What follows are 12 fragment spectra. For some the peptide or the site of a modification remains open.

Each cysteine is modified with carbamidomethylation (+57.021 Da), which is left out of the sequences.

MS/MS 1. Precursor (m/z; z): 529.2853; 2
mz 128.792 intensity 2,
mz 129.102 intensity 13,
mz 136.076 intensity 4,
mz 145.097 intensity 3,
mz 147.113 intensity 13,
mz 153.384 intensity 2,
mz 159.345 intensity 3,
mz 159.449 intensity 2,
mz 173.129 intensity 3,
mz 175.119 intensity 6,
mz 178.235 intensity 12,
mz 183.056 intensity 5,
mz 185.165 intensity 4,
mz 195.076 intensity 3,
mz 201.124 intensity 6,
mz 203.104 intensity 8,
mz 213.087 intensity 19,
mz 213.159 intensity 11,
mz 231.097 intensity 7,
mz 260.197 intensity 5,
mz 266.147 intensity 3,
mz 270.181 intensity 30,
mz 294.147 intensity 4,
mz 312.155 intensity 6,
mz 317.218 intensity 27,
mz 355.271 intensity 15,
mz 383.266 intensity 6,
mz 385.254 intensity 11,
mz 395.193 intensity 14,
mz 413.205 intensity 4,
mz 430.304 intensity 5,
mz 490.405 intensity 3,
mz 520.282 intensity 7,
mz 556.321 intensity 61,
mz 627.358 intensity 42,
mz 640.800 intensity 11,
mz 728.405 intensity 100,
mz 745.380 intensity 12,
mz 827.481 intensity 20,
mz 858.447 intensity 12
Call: ETVTAGNPLR (confidence 99%)
Assignments:
728.405: y7
556.321: y5
627.358: y6
827.481: y8
213.087: b2-H2O
385.254: y3
203.104: a2
520.282: p-H2O²⁺
231.097: b2
312.155: b3-H2O
201.124: internal TV
175.119: y1
413.205: b4-H2O
173.129: internal TV-CO

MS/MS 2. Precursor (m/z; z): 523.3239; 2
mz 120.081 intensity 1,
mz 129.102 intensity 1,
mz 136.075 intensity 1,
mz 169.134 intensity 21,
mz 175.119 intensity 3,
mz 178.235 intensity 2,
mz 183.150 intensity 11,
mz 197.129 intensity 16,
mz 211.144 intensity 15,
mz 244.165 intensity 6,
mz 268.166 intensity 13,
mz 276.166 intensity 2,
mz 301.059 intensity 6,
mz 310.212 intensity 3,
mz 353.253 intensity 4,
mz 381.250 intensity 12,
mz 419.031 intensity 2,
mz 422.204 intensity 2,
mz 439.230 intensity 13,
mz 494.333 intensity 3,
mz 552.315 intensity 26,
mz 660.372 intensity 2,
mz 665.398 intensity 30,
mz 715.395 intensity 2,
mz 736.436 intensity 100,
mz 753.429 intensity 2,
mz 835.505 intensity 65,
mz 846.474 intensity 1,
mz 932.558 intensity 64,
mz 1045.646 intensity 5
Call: LPVALIYTR (confidence 99%)
Assignments:
736.436: y6
835.505: y7
932.558: y8
665.398: y5
552.315: y4
169.134: internal PV-CO
197.129: internal PV
211.144: b2
439.230: y3
268.166: internal PVA
381.250: b4
183.150: a2
1045.646: p
353.253: a4
310.212: b3
494.333: b5
175.119: y1
422.204: y3-NH3
276.166: y2
136.075: Imm-Y

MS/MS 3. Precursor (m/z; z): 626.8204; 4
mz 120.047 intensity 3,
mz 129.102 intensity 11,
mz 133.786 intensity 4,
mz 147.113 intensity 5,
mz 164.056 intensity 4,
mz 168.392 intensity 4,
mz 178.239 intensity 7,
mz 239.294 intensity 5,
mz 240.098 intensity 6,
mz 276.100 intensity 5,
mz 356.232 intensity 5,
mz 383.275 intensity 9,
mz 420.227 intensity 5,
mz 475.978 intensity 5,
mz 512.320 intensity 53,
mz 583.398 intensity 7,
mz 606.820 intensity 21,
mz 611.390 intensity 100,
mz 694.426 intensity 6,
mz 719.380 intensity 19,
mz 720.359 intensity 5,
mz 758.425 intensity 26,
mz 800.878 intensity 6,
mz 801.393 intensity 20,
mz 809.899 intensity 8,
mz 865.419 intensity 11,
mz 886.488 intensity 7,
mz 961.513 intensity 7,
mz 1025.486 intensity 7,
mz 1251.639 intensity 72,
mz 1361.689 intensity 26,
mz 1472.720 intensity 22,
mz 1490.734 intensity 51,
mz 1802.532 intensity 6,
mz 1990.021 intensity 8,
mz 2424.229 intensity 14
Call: RILEVM[Oxidation]QQEANNTNKGEICLK (confidence 99%)
Assignments:
611.390: b5
512.320: b4
1490.734: y13
758.425: b6
1361.689: y12
1472.720: y13-H2O
801.393: y14-NH3²⁺
719.380: y6
129.102: y1-H2O
865.419: y15-NH3²⁺
383.275: b3
809.899: y14²⁺
583.398: a5
886.488: b7
961.513: y8
694.426: b6-CH4SO
276.100: internal M[Oxidation]Q
420.227: y3
147.113: y1

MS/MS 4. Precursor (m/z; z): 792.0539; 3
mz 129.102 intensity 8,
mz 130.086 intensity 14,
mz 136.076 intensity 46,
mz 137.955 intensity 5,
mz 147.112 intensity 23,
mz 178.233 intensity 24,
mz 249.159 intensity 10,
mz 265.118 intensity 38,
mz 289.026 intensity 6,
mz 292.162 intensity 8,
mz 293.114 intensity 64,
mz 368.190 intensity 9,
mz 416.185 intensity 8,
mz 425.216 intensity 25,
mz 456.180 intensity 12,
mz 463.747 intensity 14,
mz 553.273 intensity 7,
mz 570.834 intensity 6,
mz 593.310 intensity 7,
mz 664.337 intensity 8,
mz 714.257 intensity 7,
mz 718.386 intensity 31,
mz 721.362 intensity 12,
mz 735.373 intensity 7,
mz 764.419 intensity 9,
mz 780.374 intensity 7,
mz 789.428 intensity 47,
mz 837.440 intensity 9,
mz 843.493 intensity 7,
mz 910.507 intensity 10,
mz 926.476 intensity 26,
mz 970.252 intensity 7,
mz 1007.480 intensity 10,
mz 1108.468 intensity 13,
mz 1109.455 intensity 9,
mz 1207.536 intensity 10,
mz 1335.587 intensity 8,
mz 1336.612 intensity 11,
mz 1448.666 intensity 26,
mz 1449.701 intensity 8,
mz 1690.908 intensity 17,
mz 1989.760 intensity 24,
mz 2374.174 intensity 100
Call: YEYLDHTADVQLHAWGNTLK (confidence 90%)
Assignments:
293.114: b2
789.428: y7
136.076: Imm-Y
265.118: a2
718.386: y6
926.476: y8
1448.666: b12
147.112: y1
463.747: y8²⁺
130.086: y1-NH3
1108.468: b9
456.180: b3
1207.536: b10
837.440: y15-NH3²⁺
129.102: y1-H2O
1335.587: b11

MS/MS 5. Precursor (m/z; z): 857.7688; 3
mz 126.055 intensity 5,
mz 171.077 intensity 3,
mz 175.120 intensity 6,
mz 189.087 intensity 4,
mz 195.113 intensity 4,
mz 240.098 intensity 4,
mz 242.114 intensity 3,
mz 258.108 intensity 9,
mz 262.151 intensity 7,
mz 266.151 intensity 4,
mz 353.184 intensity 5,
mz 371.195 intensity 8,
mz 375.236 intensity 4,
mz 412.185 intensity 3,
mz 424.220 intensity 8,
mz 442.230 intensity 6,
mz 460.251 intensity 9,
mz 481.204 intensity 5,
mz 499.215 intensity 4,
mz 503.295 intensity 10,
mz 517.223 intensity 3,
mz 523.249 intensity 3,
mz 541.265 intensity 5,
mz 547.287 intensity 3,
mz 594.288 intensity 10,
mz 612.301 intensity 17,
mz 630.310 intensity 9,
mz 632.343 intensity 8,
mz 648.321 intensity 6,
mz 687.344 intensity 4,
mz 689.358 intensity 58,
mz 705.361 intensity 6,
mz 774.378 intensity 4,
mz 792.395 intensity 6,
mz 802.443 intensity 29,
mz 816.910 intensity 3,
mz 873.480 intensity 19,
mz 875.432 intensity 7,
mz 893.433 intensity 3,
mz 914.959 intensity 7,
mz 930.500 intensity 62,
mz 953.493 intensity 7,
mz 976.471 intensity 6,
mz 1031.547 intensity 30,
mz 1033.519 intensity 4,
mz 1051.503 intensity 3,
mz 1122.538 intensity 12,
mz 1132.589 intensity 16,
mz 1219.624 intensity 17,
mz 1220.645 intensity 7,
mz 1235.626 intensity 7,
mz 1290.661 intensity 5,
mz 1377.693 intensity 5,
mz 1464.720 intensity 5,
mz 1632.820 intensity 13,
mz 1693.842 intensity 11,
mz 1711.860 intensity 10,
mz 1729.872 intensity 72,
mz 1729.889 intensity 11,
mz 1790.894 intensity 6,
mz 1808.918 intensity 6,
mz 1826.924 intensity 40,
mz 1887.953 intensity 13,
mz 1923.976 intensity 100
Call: STSLSTAPPPPASSASTTGALGEQLSR (confidence 99%)
Assignments:
1923.976: y20
1729.872: y18
930.500: y9
689.358: y6
1826.924: y19
1031.547: y10
802.443: y7
873.480: y8
1219.624: y12
1132.589: y11
1632.820: y17
1711.860: y18-H2O
503.295: y4
630.310: b7-H2O
258.108: b3-H2O
632.343: y5
371.195: b4-H2O
953.493: y20-H2O²⁺
262.151: y2
648.321: b7
175.120: y1
1808.918: y19-H2O
1464.720: y15
353.184: internal PPAS
1377.693: y14
1290.661: y13
195.113: internal PP
189.087: b2
375.236: y3
266.151: internal APP
171.077: b2-H2O
547.287: internal PPPPAS
816.910: y17²⁺

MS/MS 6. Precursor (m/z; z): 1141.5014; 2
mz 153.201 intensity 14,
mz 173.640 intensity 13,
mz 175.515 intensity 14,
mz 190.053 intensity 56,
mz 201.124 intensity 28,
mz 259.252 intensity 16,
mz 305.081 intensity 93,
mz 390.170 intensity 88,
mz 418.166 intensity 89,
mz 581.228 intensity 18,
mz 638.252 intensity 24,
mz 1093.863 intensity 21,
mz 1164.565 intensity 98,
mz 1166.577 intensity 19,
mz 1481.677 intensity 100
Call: [Acetyl]-M[Oxidation]DIYGYPGYPYNQSDELAK (confidence 90%)
Assignments:
1481.677: y13
1164.565: y10
305.081: b2
418.166: b3
390.170: a3
190.053: b1
201.124: y2-NH3
638.252: b5
581.228: b4

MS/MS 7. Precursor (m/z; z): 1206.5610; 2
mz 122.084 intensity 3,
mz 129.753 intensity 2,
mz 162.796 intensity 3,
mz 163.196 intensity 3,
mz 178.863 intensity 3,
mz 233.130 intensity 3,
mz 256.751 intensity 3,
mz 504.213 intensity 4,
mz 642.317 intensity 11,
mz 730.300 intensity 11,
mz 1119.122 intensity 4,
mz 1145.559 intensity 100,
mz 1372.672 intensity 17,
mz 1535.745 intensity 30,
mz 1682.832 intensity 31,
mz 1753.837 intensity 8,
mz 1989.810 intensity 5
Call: DPEGPYAFYNIPYATAPTGPDR (confidence 90%)
Assignments:
1145.559: y11
1682.832: y15
1535.745: y14
1372.672: y13
642.317: y6
730.300: b7
1753.837: y16

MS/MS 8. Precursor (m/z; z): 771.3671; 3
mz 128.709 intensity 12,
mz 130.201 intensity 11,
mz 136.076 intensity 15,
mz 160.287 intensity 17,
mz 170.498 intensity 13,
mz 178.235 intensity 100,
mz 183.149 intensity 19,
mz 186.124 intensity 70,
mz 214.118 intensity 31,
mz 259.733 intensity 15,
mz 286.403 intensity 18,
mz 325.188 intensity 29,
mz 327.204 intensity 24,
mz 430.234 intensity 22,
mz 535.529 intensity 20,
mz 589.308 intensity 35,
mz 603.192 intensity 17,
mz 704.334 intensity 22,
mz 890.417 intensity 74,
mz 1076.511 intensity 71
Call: NVLASSDYEGTVSVWDAGTGQR (confidence 90%)
Assignments:
890.417: y8
1076.511: y10
186.124: a2
589.308: y6
214.118: b2
327.204: b3
704.334: y7
136.076: Imm-Y

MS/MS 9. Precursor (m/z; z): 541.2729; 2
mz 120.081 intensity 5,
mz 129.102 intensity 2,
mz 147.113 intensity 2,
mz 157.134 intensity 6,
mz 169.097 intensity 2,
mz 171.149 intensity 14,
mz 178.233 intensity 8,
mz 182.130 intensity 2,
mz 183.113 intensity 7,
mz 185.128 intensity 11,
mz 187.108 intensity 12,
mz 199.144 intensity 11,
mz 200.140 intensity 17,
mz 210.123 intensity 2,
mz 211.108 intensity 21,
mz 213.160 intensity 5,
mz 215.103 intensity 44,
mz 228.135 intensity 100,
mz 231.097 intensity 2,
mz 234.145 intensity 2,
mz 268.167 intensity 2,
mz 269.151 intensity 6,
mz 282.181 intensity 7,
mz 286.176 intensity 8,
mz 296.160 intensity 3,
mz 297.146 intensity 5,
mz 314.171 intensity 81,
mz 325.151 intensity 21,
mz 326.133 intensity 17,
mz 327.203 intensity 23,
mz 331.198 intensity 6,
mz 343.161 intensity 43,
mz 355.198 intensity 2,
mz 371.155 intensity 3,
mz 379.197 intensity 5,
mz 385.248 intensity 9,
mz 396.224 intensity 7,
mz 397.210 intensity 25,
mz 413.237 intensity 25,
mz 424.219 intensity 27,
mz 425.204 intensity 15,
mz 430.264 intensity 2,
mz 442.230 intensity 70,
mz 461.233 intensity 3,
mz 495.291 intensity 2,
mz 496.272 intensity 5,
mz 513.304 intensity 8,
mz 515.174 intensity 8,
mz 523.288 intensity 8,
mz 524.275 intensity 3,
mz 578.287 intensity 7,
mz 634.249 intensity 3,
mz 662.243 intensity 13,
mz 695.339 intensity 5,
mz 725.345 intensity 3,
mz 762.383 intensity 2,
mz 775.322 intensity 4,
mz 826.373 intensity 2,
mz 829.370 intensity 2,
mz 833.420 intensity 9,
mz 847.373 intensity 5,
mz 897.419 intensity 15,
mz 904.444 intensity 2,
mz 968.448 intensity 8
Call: IAAMNM[Oxidation]SLSK (confidence 90%)
Assignments:
897.419: y8
185.128: b2
833.420: y8-CH4SO
968.448: y9
157.134: a2
695.339: y6
762.383: y7-CH4SO
129.102: y1-H2O
147.113: y1
826.373: y7
234.145: y2

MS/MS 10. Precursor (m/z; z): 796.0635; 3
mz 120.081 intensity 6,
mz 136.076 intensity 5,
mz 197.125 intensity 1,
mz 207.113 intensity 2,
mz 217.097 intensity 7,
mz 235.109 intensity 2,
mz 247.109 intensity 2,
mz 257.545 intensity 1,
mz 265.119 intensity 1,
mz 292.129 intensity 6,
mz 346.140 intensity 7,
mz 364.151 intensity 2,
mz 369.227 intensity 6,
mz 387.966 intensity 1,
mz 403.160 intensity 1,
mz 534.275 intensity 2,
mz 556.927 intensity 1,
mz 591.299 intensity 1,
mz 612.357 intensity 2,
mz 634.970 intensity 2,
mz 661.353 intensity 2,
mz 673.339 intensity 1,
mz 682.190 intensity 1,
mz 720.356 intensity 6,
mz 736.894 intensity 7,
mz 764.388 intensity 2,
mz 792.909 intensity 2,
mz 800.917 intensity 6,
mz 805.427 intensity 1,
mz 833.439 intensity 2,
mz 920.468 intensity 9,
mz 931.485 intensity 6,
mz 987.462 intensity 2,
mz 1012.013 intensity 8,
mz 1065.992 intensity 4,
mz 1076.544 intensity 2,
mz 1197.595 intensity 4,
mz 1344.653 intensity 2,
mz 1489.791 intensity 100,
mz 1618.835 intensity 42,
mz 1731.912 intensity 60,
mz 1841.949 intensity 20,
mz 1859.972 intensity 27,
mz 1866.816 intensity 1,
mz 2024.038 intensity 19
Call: FSEYQLEPATSHIAAESRPPR (confidence 90%)
Assignments:
1489.791: y14
1731.912: y16
1618.835: y15
1859.972: y17
1841.949: y17-H2O
1012.013: y18²⁺
346.140: b3-H2O
217.097: b2-H2O
736.894: y14-NH3²⁺
292.129: internal YQ
120.081: Imm-F
800.917: y15-H2O²⁺
369.227: y3
136.076: Imm-Y
612.357: y5
235.109: b2
661.353: y12²⁺
364.151: b3
1076.544: y19²⁺
207.113: a2

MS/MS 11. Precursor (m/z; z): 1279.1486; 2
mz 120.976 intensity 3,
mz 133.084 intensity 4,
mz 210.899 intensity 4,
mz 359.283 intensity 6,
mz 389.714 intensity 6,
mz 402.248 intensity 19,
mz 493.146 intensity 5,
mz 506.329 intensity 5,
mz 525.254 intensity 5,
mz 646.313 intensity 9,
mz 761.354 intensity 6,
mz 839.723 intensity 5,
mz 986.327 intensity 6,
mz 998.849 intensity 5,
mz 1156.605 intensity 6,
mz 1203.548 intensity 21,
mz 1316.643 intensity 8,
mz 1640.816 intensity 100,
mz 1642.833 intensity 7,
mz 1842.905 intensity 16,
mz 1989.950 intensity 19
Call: FLLGGNISDPLNLNSLQDEDINR (confidence 90%)
Assignments:
1640.816: y14
1203.548: y10
402.248: y3
1842.905: y16
646.313: y5
1316.643: y11
761.354: y6

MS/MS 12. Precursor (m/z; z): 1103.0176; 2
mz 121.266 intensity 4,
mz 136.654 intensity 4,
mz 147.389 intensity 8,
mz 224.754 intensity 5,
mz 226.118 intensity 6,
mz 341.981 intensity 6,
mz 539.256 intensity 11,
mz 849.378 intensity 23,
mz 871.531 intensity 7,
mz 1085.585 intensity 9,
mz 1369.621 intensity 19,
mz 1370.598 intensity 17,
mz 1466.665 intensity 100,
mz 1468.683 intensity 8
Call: VTPQNQAPPPYYPSSGMENK (confidence 60%) / anything else (confidence 40%)
Assignments:
1466.665: y13
849.378: y8
1369.621: y12
539.256: internal PQNQA
226.118: internal PQ

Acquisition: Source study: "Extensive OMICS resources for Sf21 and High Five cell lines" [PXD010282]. Species in the dataset: Spodoptera frugiperda and Trichoplusia ni. Proteins were cut into peptides with trypsin. The software merged each recognised isotope cluster into one peak at charge 1.